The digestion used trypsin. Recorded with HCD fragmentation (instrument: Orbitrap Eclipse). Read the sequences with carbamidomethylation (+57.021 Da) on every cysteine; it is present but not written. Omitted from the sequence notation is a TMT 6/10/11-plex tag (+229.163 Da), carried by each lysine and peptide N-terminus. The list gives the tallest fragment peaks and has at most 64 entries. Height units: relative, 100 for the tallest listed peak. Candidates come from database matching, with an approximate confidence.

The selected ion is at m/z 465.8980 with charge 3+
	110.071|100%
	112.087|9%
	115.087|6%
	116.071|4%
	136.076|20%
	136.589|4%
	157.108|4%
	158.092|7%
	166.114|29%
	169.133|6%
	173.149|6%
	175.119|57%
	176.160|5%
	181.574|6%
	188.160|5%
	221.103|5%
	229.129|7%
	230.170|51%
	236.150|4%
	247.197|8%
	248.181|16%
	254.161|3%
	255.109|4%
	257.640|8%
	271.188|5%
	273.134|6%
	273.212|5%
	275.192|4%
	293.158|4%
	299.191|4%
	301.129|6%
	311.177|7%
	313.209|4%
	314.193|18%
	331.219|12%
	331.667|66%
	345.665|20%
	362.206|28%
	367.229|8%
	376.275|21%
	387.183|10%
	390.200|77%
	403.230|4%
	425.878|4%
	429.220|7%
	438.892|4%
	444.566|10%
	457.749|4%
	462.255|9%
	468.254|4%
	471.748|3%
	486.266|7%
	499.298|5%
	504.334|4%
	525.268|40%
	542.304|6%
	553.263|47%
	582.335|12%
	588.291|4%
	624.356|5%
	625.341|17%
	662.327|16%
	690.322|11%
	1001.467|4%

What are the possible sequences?
CYHM(ox)IDRR (confidence 95%)

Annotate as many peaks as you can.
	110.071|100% Imm-H
	112.087|9% Imm-R-NH3
	115.087|6% ?
	116.071|4% ?
	136.076|20% Imm-Y
	136.589|4% ?
	157.108|4% y1-H2O
	158.092|7% y1-NH3
	166.114|29% y2++
	169.133|6% ?
	173.149|6% ?
	175.119|57% y1
	176.160|5% ?
	181.574|6% ?
	188.160|5% ?
	221.103|5% ?
	229.129|7% ?
	230.170|51% cleaved tag
	236.150|4% ?
	247.197|8% ?
	248.181|16% ?
	254.161|3% ?
	255.109|4% ?
	257.640|8% ?
	271.188|5% ?
	273.134|6% internal-YH-CO
	273.212|5% ?
	275.192|4% ?
	293.158|4% ?
	299.191|4% ?
	301.129|6% internal-YH
	311.177|7% ?
	313.209|4% y2-H2O
	314.193|18% y2-NH3
	331.219|12% y2
	331.667|66% ?
	345.665|20% b3++
	362.206|28% a1
	367.229|8% ?
	376.275|21% ?
	387.183|10% ?
	390.200|77% b1
	403.230|4% ?
	425.878|4% ?
	429.220|7% y3-NH3
	438.892|4% ?
	444.566|10% precursor-CH4SO+++
	457.749|4% ?
	462.255|9% ?
	468.254|4% ?
	471.748|3% ?
	486.266|7% ?
	499.298|5% ?
	504.334|4% ?
	525.268|40% a2
	542.304|6% y4-NH3
	553.263|47% b2
	582.335|12% ?
	588.291|4% ?
	624.356|5% ?
	625.341|17% ?
	662.327|16% a3
	690.322|11% b3
	1001.467|4% b6-CH4SO

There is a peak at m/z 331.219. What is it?
Peak at m/z 331.219, assigned y2: the last 2 residues (RR), charge 1+.

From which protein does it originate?
Caytaxin (Atcay, Q8BHE3), residues 253 to 260.